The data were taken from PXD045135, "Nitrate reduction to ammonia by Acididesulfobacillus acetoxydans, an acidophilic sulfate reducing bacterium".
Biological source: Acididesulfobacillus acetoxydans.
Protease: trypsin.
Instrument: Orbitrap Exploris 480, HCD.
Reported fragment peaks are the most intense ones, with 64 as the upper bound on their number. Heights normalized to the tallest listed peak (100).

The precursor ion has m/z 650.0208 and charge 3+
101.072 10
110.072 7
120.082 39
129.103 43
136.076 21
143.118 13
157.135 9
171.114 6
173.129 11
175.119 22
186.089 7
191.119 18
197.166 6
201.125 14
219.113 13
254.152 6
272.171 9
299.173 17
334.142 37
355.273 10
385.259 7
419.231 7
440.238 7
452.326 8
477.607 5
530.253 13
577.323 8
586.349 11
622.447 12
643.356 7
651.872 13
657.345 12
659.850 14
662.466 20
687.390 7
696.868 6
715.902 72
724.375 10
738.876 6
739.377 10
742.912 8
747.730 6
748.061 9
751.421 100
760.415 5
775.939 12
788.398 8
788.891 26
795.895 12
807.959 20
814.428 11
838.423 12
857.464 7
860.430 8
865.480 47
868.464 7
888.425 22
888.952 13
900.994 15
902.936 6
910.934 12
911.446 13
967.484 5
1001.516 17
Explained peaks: 751.421 (y14 2+), 715.902 (y13 2+), 865.480 (y16 2+), 120.082 (imm(F)), 334.142 (b3), 175.119 (y1), 807.959 (y15 2+), 191.119 (a2), 900.994 (y17 2+), 201.125 (internal LS), 219.113 (b2), 530.253 (b11-NH3 2+), 651.872 (y11 2+), 586.349 (y10 2+), 173.129 (internal LS-CO), 577.323 (y16 3+), 742.912 (y14-NH3 2+), 643.356 (y11-NH3 2+), 687.390 (y12 2+)
Candidates, best first:
  FADIAGAMGKNIERLSVR: high, 99%
Chemical formula: C84H142N26O25S
Precursor mass error: +2.3 ppm
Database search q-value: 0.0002
Organism: Acididesulfobacillus acetoxydans
Order not shown by the fragments: G9-V17
Likely interfering peptide: KLLPPIITENYGQWKYHEIPR, 4+, precursor 649.61. Ions: 272.171 (y2), 355.273 (b3), 385.259 (y3), 452.326 (b4), 662.466 (b6), 814.428 (y6)